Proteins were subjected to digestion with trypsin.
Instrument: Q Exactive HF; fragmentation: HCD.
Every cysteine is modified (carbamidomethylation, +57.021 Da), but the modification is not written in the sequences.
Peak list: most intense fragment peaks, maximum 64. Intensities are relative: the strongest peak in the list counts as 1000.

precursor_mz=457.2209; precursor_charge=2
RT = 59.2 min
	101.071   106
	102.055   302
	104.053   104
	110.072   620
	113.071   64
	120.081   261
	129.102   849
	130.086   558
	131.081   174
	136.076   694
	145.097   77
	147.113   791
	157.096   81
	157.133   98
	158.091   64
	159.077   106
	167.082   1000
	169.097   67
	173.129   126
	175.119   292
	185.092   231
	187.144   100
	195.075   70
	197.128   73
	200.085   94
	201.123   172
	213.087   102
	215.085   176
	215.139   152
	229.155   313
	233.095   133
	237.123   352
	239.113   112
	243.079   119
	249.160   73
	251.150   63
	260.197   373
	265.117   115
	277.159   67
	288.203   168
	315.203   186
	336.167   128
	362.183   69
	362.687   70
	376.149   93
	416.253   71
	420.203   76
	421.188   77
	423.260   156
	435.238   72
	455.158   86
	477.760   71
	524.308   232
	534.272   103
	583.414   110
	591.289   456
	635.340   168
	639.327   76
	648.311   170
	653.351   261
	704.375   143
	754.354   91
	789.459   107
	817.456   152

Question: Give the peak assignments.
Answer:
147.113  y1+
260.197  y2+
423.260  y3+
524.308  y4+
653.351  y5+
129.102  y1-H2O+
130.086  y1-NH3+
635.340  y5-H2O+
243.079  b2-H2O+
102.055  a1+
233.095  a2+
104.053  imm(M)
136.076  imm(Y)

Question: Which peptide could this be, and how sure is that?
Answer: EMETYLK
Posterior probability: 0.99
Lower-ranked matches: nothing close
Probably mixed in: RVYGDIIHTPAK/3 at m/z 457.26, with y3+ 315.203, y4+ 416.253, b5+ 591.289, b6+ 704.375, b7+ 817.456